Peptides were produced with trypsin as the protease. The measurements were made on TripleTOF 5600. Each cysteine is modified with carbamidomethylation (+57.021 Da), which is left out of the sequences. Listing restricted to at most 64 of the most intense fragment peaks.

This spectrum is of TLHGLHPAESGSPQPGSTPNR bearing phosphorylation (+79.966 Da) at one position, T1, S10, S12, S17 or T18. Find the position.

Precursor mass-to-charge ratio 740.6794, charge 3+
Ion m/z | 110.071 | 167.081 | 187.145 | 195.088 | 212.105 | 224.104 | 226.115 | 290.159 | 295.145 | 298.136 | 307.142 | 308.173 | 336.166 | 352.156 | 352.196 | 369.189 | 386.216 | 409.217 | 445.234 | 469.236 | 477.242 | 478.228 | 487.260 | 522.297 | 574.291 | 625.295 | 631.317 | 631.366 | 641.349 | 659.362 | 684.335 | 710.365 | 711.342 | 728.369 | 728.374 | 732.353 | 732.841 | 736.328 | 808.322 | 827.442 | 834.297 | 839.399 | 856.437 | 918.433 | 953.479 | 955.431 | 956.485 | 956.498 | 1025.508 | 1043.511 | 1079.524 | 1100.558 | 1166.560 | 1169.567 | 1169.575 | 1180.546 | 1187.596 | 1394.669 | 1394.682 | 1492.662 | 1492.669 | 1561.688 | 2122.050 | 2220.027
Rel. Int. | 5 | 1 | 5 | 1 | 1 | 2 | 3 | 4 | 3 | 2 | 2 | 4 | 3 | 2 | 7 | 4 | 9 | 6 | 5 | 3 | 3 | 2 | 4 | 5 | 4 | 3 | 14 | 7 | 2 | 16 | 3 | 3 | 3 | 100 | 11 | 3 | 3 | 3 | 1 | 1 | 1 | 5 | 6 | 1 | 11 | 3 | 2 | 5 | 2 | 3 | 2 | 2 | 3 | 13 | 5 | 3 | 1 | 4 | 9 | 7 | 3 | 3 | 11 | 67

TLHGLHPAESGS[+79.9663]PQPGSTPNR, with S12 as the site. Localization to S12 is in line with b10 at 1043.511 and b11 at 1100.558; localization to S10 is not. Agreement with y6 at 631.317, y7 at 728.369 and y9 at 953.479 is found for S12 but not for S17. Take y6 at 631.317, y7 at 728.369 and y9 at 953.479: this evidence fits S12 and not T18.

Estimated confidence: secure
Peak assignments: 110.071 [immonium H]; 187.145 [a2]; 195.088 [int HG]; 212.105 [int PN]; 308.173 [int LHG]; 352.196 [b3]; 369.189 [y3-NH3]; 386.216 [y3]; 409.217 [b4]; 477.242 [y9^2+]; 487.260 [y4]; 522.297 [b5]; 574.291 [y5]; 631.317 [y6]; 631.366 [a6]; 641.349 [b6-H2O]; 659.362 [b6]; 710.365 [y7-H2O]; 711.342 [y7-NH3]; 728.369 [y7]; 732.353 [y15-H3PO4^2+]; 827.442 [b8]; 839.399 [y8-NH3]; 856.437 [y8]; 953.479 [y9]; 956.498 [b9]; 1025.508 [b10-H2O]; 1043.511 [b10]; 1079.524 [y11-H3PO4]; 1100.558 [b11]; 1166.560 [y12-H3PO4]; 1169.567 [b12-H3PO4]; 1394.682 [b14-H3PO4]; 1492.662 [b14]; 1561.688 [y15]; 2220.027 [prec]